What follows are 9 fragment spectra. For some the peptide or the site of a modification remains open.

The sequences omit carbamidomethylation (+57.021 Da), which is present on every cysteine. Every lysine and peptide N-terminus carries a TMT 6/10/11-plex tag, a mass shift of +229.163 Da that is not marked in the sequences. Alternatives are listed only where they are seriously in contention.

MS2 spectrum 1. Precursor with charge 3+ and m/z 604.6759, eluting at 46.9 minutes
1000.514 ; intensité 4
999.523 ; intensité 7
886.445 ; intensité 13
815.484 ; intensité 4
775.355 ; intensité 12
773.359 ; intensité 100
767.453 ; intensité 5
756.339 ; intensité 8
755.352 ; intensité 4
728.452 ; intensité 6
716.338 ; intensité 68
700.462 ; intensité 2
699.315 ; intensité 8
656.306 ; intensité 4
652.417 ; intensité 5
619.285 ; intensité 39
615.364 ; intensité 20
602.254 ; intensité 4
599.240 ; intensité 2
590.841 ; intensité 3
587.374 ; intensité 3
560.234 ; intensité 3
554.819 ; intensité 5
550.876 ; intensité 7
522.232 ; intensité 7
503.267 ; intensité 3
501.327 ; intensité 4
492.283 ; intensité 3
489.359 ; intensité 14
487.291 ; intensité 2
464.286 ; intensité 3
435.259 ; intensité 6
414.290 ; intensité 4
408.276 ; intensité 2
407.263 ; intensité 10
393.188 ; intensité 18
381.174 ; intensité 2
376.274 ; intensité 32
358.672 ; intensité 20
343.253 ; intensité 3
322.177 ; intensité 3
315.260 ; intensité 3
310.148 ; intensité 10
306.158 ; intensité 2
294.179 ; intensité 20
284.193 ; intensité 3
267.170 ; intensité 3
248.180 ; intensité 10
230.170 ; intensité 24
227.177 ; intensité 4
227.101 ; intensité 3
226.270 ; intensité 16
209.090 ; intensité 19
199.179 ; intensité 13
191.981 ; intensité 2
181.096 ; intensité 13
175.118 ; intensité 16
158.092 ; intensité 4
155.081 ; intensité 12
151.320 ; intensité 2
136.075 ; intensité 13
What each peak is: no assignments
Plausible peptides: no reliable match

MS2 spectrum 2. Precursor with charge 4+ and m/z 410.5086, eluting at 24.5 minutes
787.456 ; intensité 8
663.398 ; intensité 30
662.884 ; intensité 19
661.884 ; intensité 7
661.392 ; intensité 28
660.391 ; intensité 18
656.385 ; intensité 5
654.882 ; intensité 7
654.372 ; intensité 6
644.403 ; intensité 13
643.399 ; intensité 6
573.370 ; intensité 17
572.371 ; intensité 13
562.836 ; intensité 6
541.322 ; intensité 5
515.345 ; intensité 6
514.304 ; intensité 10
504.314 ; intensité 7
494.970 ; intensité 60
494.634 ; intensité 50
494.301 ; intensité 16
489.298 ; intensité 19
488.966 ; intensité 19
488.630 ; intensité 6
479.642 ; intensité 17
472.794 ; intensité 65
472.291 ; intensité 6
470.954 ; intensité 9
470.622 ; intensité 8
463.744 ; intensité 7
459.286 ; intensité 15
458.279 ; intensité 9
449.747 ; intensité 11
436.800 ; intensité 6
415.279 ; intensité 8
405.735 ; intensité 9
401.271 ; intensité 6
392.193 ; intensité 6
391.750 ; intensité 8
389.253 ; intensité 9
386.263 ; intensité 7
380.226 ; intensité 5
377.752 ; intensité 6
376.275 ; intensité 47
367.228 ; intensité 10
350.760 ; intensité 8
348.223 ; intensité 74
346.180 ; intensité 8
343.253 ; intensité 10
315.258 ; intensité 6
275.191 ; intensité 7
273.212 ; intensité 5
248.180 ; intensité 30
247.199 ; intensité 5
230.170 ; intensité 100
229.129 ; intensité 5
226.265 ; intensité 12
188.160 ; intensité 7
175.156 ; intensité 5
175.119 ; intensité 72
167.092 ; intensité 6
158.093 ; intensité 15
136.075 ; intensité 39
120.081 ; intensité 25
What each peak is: 230.17 -> intact tag, 348.22 -> y3++, 175.12 -> y1, 472.79 -> b4++, 136.08 -> imm. Y, 489.30 -> b6+++ iso1, 488.97 -> b6+++, 158.09 -> y1-NH3, 343.25 -> b1, 405.74 -> y4++, 415.28 -> b3++, 350.76 -> b2++, 315.26 -> a1, 515.35 -> y2-NH3
Plausible peptides:
1. LKEDYKR	70%

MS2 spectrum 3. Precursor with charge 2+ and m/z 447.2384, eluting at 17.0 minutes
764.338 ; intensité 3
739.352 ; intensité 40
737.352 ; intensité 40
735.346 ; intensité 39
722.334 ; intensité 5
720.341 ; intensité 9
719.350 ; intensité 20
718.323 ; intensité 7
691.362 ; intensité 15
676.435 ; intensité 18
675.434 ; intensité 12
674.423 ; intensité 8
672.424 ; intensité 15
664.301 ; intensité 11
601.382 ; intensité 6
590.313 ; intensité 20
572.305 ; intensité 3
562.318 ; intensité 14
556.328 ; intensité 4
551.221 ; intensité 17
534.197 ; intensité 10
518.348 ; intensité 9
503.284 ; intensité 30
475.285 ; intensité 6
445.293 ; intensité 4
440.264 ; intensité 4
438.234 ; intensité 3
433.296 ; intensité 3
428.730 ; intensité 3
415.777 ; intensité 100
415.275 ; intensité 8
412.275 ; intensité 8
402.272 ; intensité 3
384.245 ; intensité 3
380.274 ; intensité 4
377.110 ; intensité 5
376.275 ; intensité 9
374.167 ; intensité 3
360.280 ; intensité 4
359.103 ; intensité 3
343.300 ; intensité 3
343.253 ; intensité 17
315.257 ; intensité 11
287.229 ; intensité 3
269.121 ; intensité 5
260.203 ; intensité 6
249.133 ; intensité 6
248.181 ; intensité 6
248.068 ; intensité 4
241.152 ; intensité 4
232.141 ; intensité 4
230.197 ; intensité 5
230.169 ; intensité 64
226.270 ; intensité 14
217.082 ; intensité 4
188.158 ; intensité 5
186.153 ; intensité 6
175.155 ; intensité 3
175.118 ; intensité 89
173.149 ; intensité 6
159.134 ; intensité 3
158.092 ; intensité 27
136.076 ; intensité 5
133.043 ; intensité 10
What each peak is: no assignments
Plausible peptides: no confident match

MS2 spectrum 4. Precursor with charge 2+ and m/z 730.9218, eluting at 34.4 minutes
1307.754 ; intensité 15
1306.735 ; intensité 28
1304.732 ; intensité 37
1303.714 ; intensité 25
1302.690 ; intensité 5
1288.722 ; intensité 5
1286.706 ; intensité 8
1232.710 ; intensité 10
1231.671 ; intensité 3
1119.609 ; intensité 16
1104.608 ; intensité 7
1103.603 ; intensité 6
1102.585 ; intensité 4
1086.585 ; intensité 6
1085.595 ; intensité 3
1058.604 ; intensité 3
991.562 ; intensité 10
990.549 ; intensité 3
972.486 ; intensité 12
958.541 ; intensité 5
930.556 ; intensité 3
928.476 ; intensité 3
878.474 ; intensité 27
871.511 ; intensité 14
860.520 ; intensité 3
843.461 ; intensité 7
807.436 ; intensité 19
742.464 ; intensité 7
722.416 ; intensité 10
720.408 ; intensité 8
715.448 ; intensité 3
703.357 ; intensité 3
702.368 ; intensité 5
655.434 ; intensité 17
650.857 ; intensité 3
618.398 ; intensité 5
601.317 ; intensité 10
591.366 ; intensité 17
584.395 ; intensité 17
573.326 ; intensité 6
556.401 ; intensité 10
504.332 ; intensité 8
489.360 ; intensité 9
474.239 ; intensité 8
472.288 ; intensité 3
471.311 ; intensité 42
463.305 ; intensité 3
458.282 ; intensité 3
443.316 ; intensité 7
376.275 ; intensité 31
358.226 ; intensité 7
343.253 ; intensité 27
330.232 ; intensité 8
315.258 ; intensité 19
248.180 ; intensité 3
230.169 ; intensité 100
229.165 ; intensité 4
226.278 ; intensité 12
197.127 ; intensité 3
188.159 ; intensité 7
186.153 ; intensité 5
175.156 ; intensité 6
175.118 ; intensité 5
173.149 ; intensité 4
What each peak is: no assignments
Plausible peptides: no confident match

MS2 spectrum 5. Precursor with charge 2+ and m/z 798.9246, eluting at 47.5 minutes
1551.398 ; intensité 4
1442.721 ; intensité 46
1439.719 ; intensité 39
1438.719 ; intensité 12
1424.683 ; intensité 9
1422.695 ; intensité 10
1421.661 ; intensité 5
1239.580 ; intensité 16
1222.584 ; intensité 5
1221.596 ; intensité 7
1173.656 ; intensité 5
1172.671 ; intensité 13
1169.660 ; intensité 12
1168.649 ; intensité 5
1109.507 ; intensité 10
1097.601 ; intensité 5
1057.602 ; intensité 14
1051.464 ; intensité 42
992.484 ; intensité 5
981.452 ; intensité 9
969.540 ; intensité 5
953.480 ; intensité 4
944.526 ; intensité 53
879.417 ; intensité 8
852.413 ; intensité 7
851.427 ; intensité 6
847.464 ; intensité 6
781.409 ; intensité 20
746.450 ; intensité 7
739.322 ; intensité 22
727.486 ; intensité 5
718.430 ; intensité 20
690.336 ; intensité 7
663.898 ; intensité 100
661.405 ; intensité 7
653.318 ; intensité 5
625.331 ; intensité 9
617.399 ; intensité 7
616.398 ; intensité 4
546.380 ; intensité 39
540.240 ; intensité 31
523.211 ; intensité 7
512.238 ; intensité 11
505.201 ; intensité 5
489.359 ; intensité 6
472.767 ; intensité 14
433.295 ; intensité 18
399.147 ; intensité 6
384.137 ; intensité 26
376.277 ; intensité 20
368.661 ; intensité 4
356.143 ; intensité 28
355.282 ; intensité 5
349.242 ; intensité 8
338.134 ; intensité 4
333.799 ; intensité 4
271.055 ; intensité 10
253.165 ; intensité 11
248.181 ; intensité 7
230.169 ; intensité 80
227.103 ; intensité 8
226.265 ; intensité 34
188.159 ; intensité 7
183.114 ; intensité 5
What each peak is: no assignments
Plausible peptides: not identified

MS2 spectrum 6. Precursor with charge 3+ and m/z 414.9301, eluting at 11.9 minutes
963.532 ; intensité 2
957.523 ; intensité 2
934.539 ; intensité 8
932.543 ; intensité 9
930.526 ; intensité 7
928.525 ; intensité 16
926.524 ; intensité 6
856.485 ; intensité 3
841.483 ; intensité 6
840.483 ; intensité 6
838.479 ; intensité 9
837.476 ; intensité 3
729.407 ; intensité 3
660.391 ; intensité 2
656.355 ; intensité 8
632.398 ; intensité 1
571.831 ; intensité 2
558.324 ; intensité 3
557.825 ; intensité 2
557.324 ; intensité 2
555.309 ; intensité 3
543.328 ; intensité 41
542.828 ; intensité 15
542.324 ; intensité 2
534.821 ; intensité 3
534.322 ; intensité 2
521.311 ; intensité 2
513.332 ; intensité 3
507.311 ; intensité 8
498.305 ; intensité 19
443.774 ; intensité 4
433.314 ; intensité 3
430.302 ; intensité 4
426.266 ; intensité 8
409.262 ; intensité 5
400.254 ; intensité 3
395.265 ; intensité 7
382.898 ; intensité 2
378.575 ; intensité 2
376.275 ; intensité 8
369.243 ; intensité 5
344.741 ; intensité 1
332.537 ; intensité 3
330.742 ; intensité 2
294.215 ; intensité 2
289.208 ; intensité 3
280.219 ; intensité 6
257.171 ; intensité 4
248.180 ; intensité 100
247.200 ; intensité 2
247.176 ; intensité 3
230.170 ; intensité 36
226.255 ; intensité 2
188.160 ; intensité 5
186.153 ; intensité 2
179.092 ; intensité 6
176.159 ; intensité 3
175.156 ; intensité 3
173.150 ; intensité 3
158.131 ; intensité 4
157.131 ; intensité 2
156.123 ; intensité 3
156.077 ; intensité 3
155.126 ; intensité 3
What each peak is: no assignments
Plausible peptides: unknown

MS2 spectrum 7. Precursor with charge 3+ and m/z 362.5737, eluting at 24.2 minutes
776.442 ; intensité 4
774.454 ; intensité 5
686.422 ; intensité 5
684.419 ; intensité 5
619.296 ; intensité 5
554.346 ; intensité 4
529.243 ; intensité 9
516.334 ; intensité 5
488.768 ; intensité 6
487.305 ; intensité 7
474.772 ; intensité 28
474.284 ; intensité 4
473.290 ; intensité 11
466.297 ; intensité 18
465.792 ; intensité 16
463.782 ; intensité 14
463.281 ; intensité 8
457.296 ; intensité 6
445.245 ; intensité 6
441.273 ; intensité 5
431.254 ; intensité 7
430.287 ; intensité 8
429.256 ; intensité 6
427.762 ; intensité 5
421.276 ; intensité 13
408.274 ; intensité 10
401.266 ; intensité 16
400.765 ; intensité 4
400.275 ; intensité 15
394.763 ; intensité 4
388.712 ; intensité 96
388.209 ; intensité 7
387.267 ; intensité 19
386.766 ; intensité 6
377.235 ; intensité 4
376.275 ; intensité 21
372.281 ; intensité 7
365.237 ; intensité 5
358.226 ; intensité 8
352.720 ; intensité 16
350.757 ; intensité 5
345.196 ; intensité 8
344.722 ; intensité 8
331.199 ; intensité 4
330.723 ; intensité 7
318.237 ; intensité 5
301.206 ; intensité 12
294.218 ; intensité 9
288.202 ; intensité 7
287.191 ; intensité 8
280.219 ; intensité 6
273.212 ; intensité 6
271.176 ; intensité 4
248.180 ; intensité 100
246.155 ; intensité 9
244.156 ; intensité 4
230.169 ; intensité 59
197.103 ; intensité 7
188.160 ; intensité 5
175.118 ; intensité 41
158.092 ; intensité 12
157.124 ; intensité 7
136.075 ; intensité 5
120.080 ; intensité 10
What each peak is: no assignments
Plausible peptides: no peptide assigned

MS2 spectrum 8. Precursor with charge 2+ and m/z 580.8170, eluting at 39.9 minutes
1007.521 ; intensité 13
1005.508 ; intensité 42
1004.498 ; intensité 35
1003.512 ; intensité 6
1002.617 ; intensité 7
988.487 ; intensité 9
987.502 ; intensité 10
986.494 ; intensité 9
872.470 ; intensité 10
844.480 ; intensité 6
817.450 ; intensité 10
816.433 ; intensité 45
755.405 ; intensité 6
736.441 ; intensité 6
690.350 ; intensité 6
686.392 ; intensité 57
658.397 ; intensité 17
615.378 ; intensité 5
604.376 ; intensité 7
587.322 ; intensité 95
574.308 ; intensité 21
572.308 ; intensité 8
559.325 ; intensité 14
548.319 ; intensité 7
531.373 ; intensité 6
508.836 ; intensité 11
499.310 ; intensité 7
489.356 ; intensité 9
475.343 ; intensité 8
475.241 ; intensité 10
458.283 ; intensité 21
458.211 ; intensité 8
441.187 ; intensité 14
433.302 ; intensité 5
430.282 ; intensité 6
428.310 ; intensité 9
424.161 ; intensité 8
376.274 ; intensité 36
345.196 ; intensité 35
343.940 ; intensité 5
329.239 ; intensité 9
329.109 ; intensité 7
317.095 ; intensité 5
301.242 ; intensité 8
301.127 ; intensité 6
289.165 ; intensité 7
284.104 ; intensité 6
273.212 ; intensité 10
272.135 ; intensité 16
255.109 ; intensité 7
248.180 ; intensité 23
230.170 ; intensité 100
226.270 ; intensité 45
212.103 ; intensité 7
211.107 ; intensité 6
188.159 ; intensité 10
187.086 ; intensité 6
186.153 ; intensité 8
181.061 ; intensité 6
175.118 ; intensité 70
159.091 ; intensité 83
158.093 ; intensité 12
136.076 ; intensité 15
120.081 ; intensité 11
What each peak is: 230.17 -> intact tag, 587.32 -> b3, 175.12 -> y1, 816.43 -> y6, 345.20 -> b1, 458.28 -> b2, 574.31 -> y4, 272.14 -> y2-NH3, 559.33 -> a3, 158.09 -> y1-NH3, 872.47 -> b5, 987.50 -> b6 iso1, 986.49 -> b6, 572.31 -> precursor-NH3++, 289.17 -> y2, 430.28 -> a2
Plausible peptides:
1. DLEERNR	45%

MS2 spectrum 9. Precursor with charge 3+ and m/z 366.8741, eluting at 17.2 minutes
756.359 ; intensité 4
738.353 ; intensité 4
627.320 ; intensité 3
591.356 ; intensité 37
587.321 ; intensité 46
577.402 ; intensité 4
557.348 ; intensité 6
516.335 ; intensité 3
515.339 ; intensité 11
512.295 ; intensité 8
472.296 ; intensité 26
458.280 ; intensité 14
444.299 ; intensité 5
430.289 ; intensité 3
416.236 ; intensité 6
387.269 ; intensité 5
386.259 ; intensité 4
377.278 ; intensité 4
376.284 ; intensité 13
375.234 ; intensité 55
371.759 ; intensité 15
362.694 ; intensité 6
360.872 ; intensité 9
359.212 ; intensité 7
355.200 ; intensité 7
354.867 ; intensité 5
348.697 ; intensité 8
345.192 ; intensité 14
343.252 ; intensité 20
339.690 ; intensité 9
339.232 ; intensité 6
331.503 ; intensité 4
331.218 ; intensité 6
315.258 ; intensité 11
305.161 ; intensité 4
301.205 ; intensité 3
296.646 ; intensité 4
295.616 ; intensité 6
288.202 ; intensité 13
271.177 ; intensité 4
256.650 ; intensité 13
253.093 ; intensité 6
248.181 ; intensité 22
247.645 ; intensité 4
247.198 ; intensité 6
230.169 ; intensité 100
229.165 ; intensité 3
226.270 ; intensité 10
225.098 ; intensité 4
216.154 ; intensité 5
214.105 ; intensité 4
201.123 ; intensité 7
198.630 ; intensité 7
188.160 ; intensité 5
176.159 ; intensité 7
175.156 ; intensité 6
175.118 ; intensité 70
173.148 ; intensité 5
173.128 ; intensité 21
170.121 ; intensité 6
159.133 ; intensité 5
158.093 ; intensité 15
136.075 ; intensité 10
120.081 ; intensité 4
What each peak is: 230.17 -> intact tag, 175.12 -> y1, 375.23 -> y3, 587.32 -> b3, 472.30 -> b2, 173.13 -> int. SI-CO, 343.25 -> b1, 158.09 -> y1-NH3, 288.20 -> y2, 256.65 -> y4++, 315.26 -> a1, 360.87 -> precursor-H2O+++, 512.30 -> y4, 201.12 -> int. SI, 253.09 -> int. DH, 362.69 -> b4++, 444.30 -> a2, 756.36 -> y6, 247.65 -> y4-H2O++, 738.35 -> y6-H2O, 225.10 -> int. HS, 305.16 -> y5-H2O++, 271.18 -> y2-NH3, 627.32 -> y5
Plausible peptides:
1. IEDHSIR	45%
2. LEDHSIR	45%

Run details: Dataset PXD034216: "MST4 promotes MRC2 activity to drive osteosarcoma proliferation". Biological source: Homo sapiens. Recorded for this sample: strain: SaOS-2; material: osteosarcoma cells; tmt mix: MST4 overexpression and empty vector control, three replicates each. Enzyme: trypsin. Precursors were fragmented using HCD; instrument: Orbitrap Fusion.